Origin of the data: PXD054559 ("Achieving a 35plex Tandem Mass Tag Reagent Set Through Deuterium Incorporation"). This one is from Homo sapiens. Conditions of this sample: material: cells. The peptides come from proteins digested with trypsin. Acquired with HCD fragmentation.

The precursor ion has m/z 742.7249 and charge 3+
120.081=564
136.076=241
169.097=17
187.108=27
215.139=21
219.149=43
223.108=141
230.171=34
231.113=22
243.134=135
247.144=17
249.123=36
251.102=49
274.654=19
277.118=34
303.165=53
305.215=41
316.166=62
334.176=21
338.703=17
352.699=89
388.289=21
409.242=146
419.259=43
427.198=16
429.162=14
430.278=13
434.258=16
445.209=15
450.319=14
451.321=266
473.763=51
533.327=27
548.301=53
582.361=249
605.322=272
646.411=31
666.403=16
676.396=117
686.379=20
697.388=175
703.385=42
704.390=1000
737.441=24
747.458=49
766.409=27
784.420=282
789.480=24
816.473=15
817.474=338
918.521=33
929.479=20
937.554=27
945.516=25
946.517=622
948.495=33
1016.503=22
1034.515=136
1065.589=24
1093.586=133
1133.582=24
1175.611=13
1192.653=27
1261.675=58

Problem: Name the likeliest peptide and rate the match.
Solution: (tmtpro)-NEGVIEFVSYSDMK(tmtpro) (confidence 99%)

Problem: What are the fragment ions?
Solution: 451.321 -> y1 | 582.361 -> y2 | 697.388 -> y3 | 784.420 -> y4 | 1034.515 -> y6 | 1133.582 -> y7 | 419.259 -> b1 | 548.301 -> b2 | 605.322 -> b3 | 704.390 -> b4 | 817.474 -> b5 | 946.517 -> b6 | 1093.586 -> b7 | 1192.653 -> b8 | 766.409 -> y4-18 | 1016.503 -> y6-18 | 686.379 -> b4-18 | 1261.675 -> b9-18 | 676.396 -> a4 | 789.480 -> a5 | 918.521 -> a6 | 1065.589 -> a7 | 169.097 -> internal-VS-18 | 187.108 -> internal-VS | 215.139 -> internal-IE-28 | 219.149 -> internal-FV-28 | 223.108 -> internal-SY-28 | 243.134 -> internal-IE | 247.144 -> internal-FV | 249.123 -> internal-EF-28 | 251.102 -> internal-SY | 277.118 -> internal-EF | 316.166 -> internal-FVS-18 | 334.176 -> internal-FVS | 120.081 -> immonium F | 136.076 -> immonium Y | 305.215 -> whole tag

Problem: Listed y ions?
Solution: y1, y2, y3, y4, y6 and y7.